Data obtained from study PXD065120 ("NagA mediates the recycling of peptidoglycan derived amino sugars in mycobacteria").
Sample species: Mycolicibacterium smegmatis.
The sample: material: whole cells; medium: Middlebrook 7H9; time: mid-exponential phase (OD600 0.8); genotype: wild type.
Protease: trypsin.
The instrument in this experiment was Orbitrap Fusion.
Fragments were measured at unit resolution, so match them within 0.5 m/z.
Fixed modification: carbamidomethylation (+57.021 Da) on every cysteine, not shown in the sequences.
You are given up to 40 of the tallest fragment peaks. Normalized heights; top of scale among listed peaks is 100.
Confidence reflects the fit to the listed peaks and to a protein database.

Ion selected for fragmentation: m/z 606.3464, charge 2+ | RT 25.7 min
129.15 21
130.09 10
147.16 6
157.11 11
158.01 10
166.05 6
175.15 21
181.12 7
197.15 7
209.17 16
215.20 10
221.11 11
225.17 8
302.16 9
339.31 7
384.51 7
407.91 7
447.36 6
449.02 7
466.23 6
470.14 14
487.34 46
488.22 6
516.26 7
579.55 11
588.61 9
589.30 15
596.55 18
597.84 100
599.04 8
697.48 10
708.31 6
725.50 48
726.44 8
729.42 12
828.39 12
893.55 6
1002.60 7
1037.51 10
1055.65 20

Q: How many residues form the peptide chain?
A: 12 residues in total.

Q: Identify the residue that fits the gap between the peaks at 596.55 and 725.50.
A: It works out to 128.95, which fits glutamate (E) (residue mass 129.04).

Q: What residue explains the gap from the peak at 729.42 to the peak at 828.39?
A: It works out to 98.97, which fits valine (V) (residue mass 99.07).

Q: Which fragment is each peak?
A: precursor-H2O^2 = 597.84 | b7 = 725.50 | y5 = 487.34 | a1 = 129.15 | y1 = 175.15 | y11 = 1055.65 | b6 = 596.55 | y8 = 828.39 | y7 = 729.42 | y1-H2O = 157.11 | y2-NH3 = 215.20 | b11 = 1037.51 | a7 = 697.48 | y3-NH3 = 302.16 | b7 M+1 = 726.44 | b2-NH3 = 197.15 | y5 M+1 = 488.22 | b9^2 = 447.36 | b5-NH3 = 466.23 | b9 = 893.55 | b7-NH3 = 708.31

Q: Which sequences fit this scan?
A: RGAVVLEPASGR
Est. probability: 99%

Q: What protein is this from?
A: Coenzyme A biosynthesis bifunctional protein CoaBC (coaBC, A0QWT2), residues 141 to 152.